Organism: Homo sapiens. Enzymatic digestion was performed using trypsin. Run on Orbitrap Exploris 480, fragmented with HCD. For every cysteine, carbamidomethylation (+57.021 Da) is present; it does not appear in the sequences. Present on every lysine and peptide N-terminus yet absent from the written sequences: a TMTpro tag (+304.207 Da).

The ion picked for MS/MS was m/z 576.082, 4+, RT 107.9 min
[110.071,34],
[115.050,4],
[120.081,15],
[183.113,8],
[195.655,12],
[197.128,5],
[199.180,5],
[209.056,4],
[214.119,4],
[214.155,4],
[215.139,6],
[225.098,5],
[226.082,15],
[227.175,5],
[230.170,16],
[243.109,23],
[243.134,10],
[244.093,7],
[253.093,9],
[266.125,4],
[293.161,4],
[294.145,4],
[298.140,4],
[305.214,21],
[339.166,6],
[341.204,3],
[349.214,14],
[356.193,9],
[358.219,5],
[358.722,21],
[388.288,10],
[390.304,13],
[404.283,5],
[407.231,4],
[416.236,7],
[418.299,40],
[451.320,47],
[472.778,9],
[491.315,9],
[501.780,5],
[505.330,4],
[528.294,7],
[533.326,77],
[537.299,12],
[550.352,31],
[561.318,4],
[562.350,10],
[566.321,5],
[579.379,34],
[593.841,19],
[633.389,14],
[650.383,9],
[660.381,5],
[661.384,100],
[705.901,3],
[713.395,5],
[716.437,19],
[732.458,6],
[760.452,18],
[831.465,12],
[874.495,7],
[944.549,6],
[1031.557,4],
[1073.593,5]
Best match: IDQVNQLLELDHQK - almost certain, 99%
Modified residues: only the fixed ones | Chemical formula: C89[13C]14H171N23[15N]4O31 | Calculated mass: 2300.2985 Da | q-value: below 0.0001 | From protein: COP9 signalosome complex subunit 2 (COPS2, P61201) | Protein positions: 402-415 | Protein's organism: Homo sapiens | Neutral mass: 2300.299 Da | Order not fixed by the main ion series: none
Labelled peaks: 661.384: b3+, 533.326: b2+, 451.320: y1+, 418.299: b1+, 579.379: y2+, 110.071: imm H, 243.109: int NQ, 358.722: y3++, 305.214: whole tag, 593.841: y7++, 716.437: y3+, 760.452: b4+, 633.389: a3+, 390.304: a1+, 831.465: y4+, 537.299: y6++, 243.134: int LE, 562.350: y2-NH3+, 472.778: y5++, 650.383: y8++, 356.193: int NQL, 253.093: int DH, 874.495: b5+, 416.236: y4++, 244.093: int DQ, 528.294: y6-H2O++, 215.139: int LE-CO, 944.549: y5+, 732.458: a4+, 227.175: int LL, 225.098: int DH-CO, 199.180: int LL-CO, 1073.593: y6+, 407.231: y4-H2O++, 214.119: int VN, 266.125: int HQ, 505.330: a2+, 705.901: y9-NH3++